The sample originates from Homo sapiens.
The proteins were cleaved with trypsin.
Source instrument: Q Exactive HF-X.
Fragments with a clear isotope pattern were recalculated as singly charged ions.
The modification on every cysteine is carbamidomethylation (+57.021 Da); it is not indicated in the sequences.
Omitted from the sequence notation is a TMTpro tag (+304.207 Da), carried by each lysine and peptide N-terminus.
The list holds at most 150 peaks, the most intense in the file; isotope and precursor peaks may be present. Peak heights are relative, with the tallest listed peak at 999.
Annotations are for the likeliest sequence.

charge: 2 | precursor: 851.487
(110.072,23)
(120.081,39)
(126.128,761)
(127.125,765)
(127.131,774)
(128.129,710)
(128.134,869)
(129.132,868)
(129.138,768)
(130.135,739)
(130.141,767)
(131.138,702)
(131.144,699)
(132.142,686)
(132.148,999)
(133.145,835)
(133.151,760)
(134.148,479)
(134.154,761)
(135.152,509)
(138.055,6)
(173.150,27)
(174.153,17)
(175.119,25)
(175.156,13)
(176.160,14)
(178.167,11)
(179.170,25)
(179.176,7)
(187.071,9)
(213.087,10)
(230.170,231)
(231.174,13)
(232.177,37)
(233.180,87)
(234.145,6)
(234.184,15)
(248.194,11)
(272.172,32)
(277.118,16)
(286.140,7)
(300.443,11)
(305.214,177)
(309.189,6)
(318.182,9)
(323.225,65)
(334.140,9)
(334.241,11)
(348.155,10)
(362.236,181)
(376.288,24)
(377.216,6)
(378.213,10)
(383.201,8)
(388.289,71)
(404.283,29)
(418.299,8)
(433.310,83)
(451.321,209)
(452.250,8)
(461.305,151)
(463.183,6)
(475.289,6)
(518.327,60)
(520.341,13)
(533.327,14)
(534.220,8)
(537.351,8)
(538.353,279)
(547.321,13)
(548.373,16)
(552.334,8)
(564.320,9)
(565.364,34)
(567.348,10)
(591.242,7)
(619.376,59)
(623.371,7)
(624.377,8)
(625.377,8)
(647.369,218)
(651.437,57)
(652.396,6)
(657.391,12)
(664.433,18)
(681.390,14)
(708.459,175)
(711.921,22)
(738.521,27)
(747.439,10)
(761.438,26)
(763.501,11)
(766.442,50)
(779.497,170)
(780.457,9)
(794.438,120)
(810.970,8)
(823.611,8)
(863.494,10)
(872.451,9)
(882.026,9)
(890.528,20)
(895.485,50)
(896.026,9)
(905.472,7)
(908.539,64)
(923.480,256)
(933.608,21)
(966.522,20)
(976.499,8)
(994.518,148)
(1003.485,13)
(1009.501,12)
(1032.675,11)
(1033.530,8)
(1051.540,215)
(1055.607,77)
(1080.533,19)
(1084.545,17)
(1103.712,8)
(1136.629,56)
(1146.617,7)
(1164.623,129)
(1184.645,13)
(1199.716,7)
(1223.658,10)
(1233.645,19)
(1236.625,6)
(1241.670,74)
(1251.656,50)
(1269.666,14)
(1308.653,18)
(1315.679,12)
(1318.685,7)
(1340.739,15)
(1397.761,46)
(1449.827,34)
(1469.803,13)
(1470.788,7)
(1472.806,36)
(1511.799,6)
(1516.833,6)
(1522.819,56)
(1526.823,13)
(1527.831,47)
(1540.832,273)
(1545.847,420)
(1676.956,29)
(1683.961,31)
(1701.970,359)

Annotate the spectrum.
132.148 → reporter ion
128.134 → reporter ion
129.132 → reporter ion
133.145 → reporter ion
127.131 → reporter ion
129.138 → reporter ion
130.141 → reporter ion
127.125 → reporter ion
126.128 → reporter ion
134.154 → reporter ion
133.151 → reporter ion
130.135 → reporter ion
128.129 → reporter ion
131.138 → reporter ion
131.144 → reporter ion
132.142 → reporter ion
135.152 → reporter ion
134.148 → reporter ion
1701.970 → parent
538.353 → y2
923.480 → b6
647.369 → b4
1051.540 → b8
451.321 → y1
362.236 → b1
305.214 → cleaved tag
708.459 → y4
779.497 → y5
461.305 → b2
994.518 → b7
1164.623 → b9
794.438 → b5
433.310 → a2
1055.607 → y7
1241.670 → y9
908.539 → y6
518.327 → b3
619.376 → a4
651.437 → y3
1136.629 → a9
766.442 → a5
895.485 → a6
1251.656 → b10
120.081 → imm(F)
890.528 → y6-H2O
966.522 → a7
1233.645 → b10-H2O
277.118 → EF internal
1340.739 → y10
1184.645 → y8
520.341 → y2-H2O
334.241 → a1
1223.658 → y9-H2O
348.155 → FEA internal
334.140 → GEF internal
187.071 → GE internal
1033.530 → b8-H2O
976.499 → b7-H2O
286.140 → VGE internal
1146.617 → b9-H2O
905.472 → b6-H2O
463.183 → GEFE internal

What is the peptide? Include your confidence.
GVGEFEAGISK (confident, 99%)

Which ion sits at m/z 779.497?
Ion: y5. m/z: 779.497. Corresponds to the last 5 residues (AGISK), charge 1+.